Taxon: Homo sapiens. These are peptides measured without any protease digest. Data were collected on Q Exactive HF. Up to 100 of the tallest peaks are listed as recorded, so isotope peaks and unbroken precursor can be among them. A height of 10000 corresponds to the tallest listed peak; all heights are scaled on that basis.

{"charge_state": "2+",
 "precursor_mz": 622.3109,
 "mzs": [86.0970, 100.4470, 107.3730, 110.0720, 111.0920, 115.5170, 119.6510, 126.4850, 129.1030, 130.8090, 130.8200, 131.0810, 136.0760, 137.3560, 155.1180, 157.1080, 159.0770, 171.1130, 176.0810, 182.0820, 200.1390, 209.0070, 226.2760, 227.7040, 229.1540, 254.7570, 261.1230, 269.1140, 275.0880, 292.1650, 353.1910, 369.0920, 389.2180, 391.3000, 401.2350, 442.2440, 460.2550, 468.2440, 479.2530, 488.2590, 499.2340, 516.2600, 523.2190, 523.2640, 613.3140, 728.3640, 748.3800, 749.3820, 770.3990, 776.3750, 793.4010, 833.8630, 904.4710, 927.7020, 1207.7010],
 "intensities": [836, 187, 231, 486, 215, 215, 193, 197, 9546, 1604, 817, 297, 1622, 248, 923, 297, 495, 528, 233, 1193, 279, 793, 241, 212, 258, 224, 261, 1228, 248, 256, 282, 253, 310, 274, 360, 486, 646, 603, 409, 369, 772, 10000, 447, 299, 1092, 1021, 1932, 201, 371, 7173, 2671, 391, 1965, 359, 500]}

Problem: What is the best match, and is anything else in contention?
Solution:
- RIMDPYKASY - 99%

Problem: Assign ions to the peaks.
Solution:
- Imm-L/I, 86.0970
- internal AS-CO, 131.0810
- Imm-Y, 136.0760
- internal AS, 159.0770
- y1, 182.0820
- internal KA, 200.1390
- internal PY, 261.1230
- y2, 269.1140
- internal YK, 292.1650
- internal PYK, 389.2180
- b3, 401.2350
- internal PYKA, 460.2550
- y4, 468.2440
- b8-H2O++, 479.2530
- b8++, 488.2590
- b4-NH3, 499.2340
- b4, 516.2600
- b9-NH3++, 523.2640
- b5, 613.3140
- y6, 728.3640
- a6, 748.3800
- a6 isotope, 749.3820
- b6, 776.3750
- b7, 904.4710

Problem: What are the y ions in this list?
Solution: y1, y2, y4 and y6.

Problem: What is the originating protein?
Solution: Stomatin-like protein 2, mitochondrial (STOML2, Q9UJZ1), residues 108 to 117.

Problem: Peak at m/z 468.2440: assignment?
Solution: Peak at m/z 468.2440, assigned y4: the last 4 residues (KASY), charge 1+.